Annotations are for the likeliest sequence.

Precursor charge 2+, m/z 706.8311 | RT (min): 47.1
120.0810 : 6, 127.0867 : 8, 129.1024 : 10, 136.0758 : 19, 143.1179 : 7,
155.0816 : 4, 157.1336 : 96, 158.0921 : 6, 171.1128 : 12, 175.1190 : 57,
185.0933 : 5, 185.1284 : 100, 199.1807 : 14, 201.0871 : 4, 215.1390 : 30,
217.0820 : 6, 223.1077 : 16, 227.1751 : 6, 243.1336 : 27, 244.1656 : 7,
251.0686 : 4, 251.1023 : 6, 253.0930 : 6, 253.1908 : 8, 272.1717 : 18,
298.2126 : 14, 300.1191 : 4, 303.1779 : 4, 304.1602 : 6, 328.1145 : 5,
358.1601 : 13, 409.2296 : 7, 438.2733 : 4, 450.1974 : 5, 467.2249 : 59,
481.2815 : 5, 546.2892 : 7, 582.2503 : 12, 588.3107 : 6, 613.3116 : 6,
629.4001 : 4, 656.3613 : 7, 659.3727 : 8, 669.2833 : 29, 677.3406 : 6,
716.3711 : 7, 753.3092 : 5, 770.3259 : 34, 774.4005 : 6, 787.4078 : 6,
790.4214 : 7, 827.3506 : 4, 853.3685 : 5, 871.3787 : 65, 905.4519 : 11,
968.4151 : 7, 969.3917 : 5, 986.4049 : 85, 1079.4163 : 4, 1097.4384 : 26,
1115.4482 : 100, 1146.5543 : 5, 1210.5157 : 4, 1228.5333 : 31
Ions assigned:
136.0758,Y immonium
157.1336,a2
158.0921,y1-NH3
175.1190,y1
185.1284,b2
199.1807,LI-CO internal
215.1390,IE-CO internal
217.0820,DT internal
227.1751,LI internal
243.1336,IE internal
298.2126,b3
304.1602,y2
358.1601,IED internal
450.1974,y3-NH3
467.2249,y3
582.2503,y4
669.2833,y5
753.3092,y6-NH3
770.3259,y6
853.3685,y7-H2O
871.3787,y7
986.4049,y8
1097.4384,y9-H2O
1115.4482,y9
1210.5157,y10-H2O
1228.5333,y10
Putative peptide: ALIEDTTSDYER
Confidence: very strong
Mods: none; Calculated monoisotopic mass: 1411.6467 Da; Mass error: +0.7 ppm; Matched intensity: 77%; Cleavages seen: 10 of 11; From protein: Heat shock protein 60 (PTSG_09311, F2UM96); Position in protein: 369-380

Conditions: Digestion was done with trypsin.